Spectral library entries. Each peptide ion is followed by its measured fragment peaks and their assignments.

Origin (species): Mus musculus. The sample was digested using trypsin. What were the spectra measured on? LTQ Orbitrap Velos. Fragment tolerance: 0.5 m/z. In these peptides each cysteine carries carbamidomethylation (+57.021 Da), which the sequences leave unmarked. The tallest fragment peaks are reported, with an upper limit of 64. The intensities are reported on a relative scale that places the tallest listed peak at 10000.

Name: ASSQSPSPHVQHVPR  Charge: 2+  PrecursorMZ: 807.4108
272.27:5581 <y2+>
273.34:544
286.17:589
288.29:331
301.39:654
361.36:635
371.48:2074 <y3+>
389.29:446
408.24:804
425.26:646
458.34:504
461.13:708 <b5+>
485.43:3154 <y8++>
508.27:2942 <y4+>
509.29:1283 <y4+ M+1>
521.15:1294
568.44:1526 <y10-H2O++>
577.46:7788 <y10++>
618.29:1689
621.45:3203
636.39:10000 <y5+>
637.39:2292 <y5+ M+1>
638.57:1223
676.62:3193
728.58:3040 <y13++>
735.53:7178 <y6+>
736.52:2489 <y6+ M+1>
746.58:2773
755.34:6401
755.96:5410
861.75:945
872.61:1633 <y7+>
873.63:1227
879.46:3101 <b9+>
880.47:1512 <b9+ M+1>
889.15:892
951.63:2188
969.62:8926 <y8+>
970.67:4663 <y8+ M+1>
971.66:2164
978.48:5156 <b10+>
979.65:2068 <b10+ M+1>
1056.78:2234 <y9+>
1057.71:1458 <y9+ M+1>
1088.33:2136
1100.60:848
1106.44:2209 <b11+>
1107.59:1617 <b11+ M+1>
1153.67:8975 <y10+>
1154.71:7197 <y10+ M+1>
1155.71:2515
1224.55:776
1226.86:955
1240.64:1148 <y11+>
1241.64:1425
1243.64:2196 <b12+>
1244.69:1350 <b12+ M+1>
1314.75:1366
1316.74:1080
1324.73:928 <b13-H2O+>
1342.65:6626 <b13+>
1343.65:3477 <b13+ M+1>
1344.65:1016
1603.74:449
Confidence in the match: 0.99